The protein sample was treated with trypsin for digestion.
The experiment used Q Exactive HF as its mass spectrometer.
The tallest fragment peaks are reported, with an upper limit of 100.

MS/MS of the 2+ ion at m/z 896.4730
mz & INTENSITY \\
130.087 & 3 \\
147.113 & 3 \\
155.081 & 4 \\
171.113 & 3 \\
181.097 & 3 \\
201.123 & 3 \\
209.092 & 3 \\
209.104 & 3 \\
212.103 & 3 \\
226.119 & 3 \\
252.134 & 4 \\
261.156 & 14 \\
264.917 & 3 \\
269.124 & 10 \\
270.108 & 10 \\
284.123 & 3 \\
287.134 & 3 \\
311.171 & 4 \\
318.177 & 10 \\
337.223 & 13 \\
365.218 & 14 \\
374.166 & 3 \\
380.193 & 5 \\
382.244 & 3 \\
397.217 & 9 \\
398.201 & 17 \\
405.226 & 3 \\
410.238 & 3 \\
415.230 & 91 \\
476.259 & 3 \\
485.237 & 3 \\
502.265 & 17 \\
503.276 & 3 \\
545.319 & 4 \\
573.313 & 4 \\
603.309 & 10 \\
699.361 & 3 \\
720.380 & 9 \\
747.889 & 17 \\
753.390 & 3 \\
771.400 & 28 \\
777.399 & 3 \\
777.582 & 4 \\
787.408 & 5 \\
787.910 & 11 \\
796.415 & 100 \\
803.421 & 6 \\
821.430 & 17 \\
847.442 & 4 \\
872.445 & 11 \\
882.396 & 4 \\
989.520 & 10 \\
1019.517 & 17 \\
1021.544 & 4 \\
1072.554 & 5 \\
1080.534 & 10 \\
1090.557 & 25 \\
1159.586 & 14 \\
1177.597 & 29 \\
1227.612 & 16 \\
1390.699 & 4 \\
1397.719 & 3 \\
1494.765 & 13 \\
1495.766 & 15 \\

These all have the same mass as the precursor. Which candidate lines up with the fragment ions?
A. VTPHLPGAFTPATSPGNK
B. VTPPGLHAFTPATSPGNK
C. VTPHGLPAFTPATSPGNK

The answer is B, VTPPGLHAFTPATSPGNK.

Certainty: 0.99
What each peak is:
m/z 147.113: y1
m/z 261.156: y2
m/z 318.177: y3
m/z 415.230: y4
m/z 502.265: y5
m/z 603.309: y6
m/z 771.400: y8
m/z 872.445: y9
m/z 1019.517: y10
m/z 1090.557: y11
m/z 1227.612: y12
m/z 1397.719: y14
m/z 699.361: y14 2+
m/z 1494.765: y15
m/z 747.889: y15 2+
m/z 796.415: y16 2+
m/z 201.123: b2
m/z 1021.544: b10
m/z 130.087: y1-NH3
m/z 397.217: y4-H2O
m/z 398.201: y4-NH3
m/z 485.237: y5-NH3
m/z 753.390: y8-H2O
m/z 787.408: y16-H2O 2+
m/z 155.081: internal PG
m/z 171.113: internal GL
m/z 209.104: internal HA
m/z 252.134: internal PPG
m/z 269.124: internal PGN
m/z 365.218: internal PPGL
m/z 405.226: internal PGLH
m/z 476.259: internal PGLHA
m/z 573.313: internal PPGLHA
m/z 1495.766: y15 13C